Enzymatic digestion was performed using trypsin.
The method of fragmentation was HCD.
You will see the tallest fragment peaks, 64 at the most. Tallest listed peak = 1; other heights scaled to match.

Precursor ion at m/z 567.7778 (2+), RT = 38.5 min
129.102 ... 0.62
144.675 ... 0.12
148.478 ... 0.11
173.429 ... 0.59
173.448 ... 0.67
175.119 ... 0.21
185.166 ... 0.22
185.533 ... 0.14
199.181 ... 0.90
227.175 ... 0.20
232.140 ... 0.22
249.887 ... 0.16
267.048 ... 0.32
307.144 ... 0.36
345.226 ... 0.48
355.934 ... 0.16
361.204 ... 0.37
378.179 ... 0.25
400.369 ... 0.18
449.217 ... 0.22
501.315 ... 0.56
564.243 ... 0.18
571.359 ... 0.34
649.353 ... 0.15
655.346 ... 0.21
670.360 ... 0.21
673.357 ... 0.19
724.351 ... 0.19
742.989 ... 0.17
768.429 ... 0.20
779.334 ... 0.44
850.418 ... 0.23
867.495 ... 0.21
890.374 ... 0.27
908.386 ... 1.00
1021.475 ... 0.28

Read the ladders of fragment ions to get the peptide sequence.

The neutral mass of the precursor (m/z 567.7778, 2+) is 1133.541 Da.

y ions, from the C-terminus, starting at water plus a proton (19.018):
y2 307.144: +288.126 = possibly C(+57.02) + K
y3 378.179: +71.035 = A
y4 449.217: +71.038 = A
y5 564.243: +115.026 = D
y7 779.334: +215.091 = possibly N + T, or Q + S
y8 908.386: +129.052 = E
Gap between the last y ion and the whole peptide (MH+): 226.16 = a gap consistent with L/I + L/I

What the steps support is <gap 226.16>E<gap 215.091>DAA<gap 288.126>; they leave the rest open.

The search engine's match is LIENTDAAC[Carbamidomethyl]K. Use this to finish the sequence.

- LI: calculated 226.168, observed 226.16
- NT: calculated 215.091, observed 215.091
- C[Carbamidomethyl]K: calculated 288.126, observed 288.126
The peptide's calculated mass is 1133.539 Da.

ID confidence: near certain
Matched peaks:
  129.102 y1-H2O
  199.181 a2
  227.175 b2
  307.144 y2
  378.179 y3
  449.217 y4
  564.243 y5
  779.334 y7
  890.374 y8-H2O
  908.386 y8